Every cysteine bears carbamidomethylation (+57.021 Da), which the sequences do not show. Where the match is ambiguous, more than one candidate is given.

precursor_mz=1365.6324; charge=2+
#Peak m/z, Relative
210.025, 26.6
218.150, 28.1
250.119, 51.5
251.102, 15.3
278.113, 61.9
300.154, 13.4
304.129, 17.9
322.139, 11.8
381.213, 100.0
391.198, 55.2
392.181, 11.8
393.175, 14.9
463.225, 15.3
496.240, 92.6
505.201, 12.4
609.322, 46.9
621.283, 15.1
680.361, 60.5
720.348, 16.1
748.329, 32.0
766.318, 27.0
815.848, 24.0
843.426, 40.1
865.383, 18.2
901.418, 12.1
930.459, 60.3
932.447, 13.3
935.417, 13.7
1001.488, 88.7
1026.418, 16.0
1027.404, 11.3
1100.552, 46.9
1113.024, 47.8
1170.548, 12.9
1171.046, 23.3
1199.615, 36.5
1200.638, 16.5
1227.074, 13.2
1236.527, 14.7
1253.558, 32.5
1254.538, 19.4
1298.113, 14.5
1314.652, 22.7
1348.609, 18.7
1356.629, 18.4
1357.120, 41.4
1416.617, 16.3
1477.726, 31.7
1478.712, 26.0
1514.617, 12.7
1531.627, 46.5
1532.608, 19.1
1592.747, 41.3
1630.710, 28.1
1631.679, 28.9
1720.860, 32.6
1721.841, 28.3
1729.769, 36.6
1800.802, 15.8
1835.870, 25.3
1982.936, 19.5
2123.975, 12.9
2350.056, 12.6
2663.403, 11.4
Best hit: NYIN[Deamidated]GGQFDKDYDVVASYAIDYAK (firm, 98%)
Mods: deamidation on N4
Calculated mass: 2729.2497 Da
Interpreted peaks: 381.213 = y3, 496.240 = y4, 1001.488 = y9, 278.113 = b2, 680.361 = y6, 930.459 = y8, 391.198 = b3, 250.119 = a2, 1113.024 = y20(2+), 1100.552 = y10, 609.322 = y5, 1531.627 = b13, 1357.120 = prec-NH3(2+), 1592.747 = y14, 843.426 = y7, 1729.769 = b15, 1199.615 = y11, 1720.860 = y15, 1253.558 = b11, 748.329 = b7, 1477.726 = y13, 1630.710 = b14, 218.150 = y2, 766.318 = b13(2+), 1835.870 = y16, 815.848 = b14(2+), 1171.046 = y21(2+) 13C, 1314.652 = y12, 1982.936 = y17, 1356.629 = prec-H2O(2+), 865.383 = b15(2+), 304.129 = int. ASY-H2O, 1416.617 = b12, 1800.802 = b16, 251.102 = int. SY, 393.175 = int. ASYA, 1236.527 = b11-NH3, 935.417 = b17-H2O(2+), 300.154 = int. AID, 1227.074 = y22(2+), 1170.548 = y21(2+), 1514.617 = b13-NH3, 2350.056 = b21, 322.139 = int. ASY, 392.181 = int. YIN[Deamidated]

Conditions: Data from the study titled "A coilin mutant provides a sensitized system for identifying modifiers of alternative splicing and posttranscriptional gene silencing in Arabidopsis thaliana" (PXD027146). Source organism: Arabidopsis thaliana. Conditions of this sample: strain: Col-0; material: seedlings; time: 2 weeks old. The proteins had been digested by trypsin. Instrument and fragmentation method: Q Exactive, HCD.